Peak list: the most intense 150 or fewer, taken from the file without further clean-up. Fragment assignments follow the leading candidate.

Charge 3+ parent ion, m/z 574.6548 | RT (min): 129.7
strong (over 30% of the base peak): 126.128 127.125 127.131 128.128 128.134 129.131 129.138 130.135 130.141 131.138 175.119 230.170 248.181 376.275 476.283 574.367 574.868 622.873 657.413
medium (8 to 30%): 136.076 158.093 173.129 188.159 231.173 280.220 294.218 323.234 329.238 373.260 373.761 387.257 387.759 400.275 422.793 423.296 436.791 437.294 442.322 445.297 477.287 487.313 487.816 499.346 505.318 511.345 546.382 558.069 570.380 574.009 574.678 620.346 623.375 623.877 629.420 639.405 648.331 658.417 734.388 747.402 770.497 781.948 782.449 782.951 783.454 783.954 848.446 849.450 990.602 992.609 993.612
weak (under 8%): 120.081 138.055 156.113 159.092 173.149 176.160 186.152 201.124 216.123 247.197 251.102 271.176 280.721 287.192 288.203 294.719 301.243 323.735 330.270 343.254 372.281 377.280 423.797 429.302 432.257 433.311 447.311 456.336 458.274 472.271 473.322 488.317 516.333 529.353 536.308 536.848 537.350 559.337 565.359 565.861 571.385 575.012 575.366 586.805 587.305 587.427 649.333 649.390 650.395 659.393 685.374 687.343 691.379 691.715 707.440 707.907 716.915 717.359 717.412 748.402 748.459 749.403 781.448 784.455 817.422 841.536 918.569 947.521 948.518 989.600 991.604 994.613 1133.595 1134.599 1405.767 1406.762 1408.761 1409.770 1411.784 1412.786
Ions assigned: y1 +K[TMT6plex] (376.28), y2 +E (505.32), y3 +D (620.35), y4 +N (734.39), b1 +[TMT6plex]-V (329.24), b2 +I (442.32), b3 +S (529.35), b4 +Q (657.41), b5 +I (770.50), b6 +A (841.54), y2-H2O (487.31), y4-NH3 (717.36), y5-CH4SO (817.42), b3-H2O (511.35), b4-H2O (639.41), a1 (301.24), a4 (629.42), tag ion (230.17), tag reporter (126.13), tag reporter (127.13), tag reporter (127.13), tag reporter (128.13), tag reporter (128.13), tag reporter (129.13), tag reporter (129.14), tag reporter (130.14), tag reporter (130.14), tag reporter (131.14), tag ion isotope (231.17), y1 isotope (377.28), y2-H2O isotope (488.32), b4 isotope (658.42)
Best candidate: [TMT6plex]-VISQIAM[Oxidation]NDEK[TMT6plex] (99%)
Chemical formula: C68[13C]8H130N16[15N]2O24S
Intensity explained: 44%
Bonds covered: 10 of 10
Source protein: Sodium-dependent phosphate transport protein 2B (SLC34A2, O95436)
Protein's organism: Homo sapiens
Neutral mass: 1720.943 Da
Order taken from the database: none
Likely interfering peptide: [TMT6plex]-K[TMT6plex]WVTVGDTSLR (3+, m/z 574.01): y1 (175.12), y2 (288.20), y4 (476.28), y6 (648.33), y7 (747.40), y8 (848.45), y9 (947.52), y10 (1133.60)

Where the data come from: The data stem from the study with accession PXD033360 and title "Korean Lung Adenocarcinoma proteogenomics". The material is from Homo sapiens. Sample details: material: lung tissue; clinical group: never-smoker lung adenocarcinoma without EGFR or ALK alteration; extract: tryptic peptides, high-pH reversed-phase fraction, global proteome; fraction: 1. Protease used: trypsin. How were the spectra acquired? On Q Exactive, using HCD.